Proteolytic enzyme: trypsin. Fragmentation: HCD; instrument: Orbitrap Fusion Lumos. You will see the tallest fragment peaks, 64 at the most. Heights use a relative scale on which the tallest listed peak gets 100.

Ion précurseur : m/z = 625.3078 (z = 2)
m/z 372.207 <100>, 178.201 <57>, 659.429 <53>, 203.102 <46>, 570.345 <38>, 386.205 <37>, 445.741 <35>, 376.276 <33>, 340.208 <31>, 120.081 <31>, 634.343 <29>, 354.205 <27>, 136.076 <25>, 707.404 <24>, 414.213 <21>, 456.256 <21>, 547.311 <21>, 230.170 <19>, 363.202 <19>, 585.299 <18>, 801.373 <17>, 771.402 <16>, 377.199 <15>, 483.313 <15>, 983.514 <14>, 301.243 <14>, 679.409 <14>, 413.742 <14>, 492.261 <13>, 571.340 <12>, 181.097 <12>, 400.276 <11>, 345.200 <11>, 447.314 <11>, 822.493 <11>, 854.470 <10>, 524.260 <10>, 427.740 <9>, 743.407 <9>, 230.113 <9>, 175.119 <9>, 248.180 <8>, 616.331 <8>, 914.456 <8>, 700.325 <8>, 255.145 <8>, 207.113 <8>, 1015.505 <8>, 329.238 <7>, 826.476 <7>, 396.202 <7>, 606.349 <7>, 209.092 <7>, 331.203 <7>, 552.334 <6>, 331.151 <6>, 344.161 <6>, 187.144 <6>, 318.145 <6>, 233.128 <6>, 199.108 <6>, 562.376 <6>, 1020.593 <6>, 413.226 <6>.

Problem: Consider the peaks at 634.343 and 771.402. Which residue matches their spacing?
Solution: The residue matching the gap of 137.059 is histidine (H), residue mass 137.059.

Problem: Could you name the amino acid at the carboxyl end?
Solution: S, that is, serine.

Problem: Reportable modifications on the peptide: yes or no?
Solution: Yes. Mods: a TMT 6/10/11-plex tag on the N-terminus and oxidation on M3.

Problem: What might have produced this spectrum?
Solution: (tmt)-VAM(ox)SHFEPS, confident, 99%

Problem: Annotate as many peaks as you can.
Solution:
| m/z | ion |
|---|---|
| 120.08 | imm. F |
| 203.10 | y2 |
| 230.17 | intact tag |
| 301.24 | a1 |
| 329.24 | b1 |
| 377.20 | b5-H2O^2 |
| 386.21 | b5^2 |
| 400.28 | b2 |
| 483.31 | b3-CH4SO |
| 524.26 | b7^2 |
| 547.31 | b3 |
| 570.35 | b4-CH4SO |
| 606.35 | a4 |
| 616.33 | b4-H2O |
| 634.34 | b4 |
| 707.40 | b5-CH4SO |
| 743.41 | a5 |
| 771.40 | b5 |
| 854.47 | b6-CH4SO |
| 983.51 | b7-CH4SO |

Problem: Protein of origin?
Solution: Aconitate hydratase, mitochondrial (Aco2, Q99KI0), residues 32 to 40.

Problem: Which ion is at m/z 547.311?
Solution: That's b3 at m/z 547.311, in other words the first 3 residues (VAM), charge 1+.

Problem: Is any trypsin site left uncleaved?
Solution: No missed cleavages.

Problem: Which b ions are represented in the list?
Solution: b1, b2, b3, b4, b5 and b7.